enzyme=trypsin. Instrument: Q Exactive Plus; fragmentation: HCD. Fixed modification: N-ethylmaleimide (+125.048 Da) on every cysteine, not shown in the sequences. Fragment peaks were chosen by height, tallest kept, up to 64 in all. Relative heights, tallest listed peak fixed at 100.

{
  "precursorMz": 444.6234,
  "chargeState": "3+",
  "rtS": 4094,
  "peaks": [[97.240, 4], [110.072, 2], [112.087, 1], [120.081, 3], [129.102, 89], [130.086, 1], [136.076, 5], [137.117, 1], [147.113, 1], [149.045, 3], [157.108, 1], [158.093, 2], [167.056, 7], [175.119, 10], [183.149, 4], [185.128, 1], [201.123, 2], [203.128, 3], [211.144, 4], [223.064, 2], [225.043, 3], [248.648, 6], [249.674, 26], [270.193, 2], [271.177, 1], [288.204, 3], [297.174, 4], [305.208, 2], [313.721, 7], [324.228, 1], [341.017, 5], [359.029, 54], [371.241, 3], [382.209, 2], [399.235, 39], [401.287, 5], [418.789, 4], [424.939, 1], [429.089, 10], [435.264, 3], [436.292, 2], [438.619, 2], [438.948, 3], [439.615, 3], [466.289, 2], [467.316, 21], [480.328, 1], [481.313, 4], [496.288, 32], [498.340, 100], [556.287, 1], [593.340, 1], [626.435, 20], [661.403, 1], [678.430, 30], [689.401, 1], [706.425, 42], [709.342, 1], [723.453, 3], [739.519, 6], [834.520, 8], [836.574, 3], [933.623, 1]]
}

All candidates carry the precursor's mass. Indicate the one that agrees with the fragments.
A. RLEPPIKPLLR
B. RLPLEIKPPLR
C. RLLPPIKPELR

Answer: A

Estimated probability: 99%
Peak identities: 175.119 -> y1, 288.204 -> y2, 401.287 -> y3, 498.340 -> y4, 249.674 -> y4 2+, 626.435 -> y5, 313.721 -> y5 2+, 739.519 -> y6, 836.574 -> y7, 418.789 -> y7 2+, 933.623 -> y8, 467.316 -> y8 2+, 270.193 -> b2, 399.235 -> b3, 496.288 -> b4, 248.648 -> b4 2+, 593.340 -> b5, 297.174 -> b5 2+, 706.425 -> b6, 834.520 -> b7, 466.289 -> b8 2+, 157.108 -> y1-H2O, 158.093 -> y1-NH3, 271.177 -> y2-NH3, 480.328 -> y4-H2O, 481.313 -> y4-NH3, 305.208 -> y5-NH3 2+, 382.209 -> b3-NH3, 689.401 -> b6-NH3, 371.241 -> a3, 678.430 -> a6, 438.619 -> precursor-H2O 3+, 438.948 -> precursor-NH3 3+, 183.149 -> int. PI-CO, 211.144 -> int. PI, 324.228 -> int. PLL, 436.292 -> int. PPIK, 112.087 -> Imm-R-NH3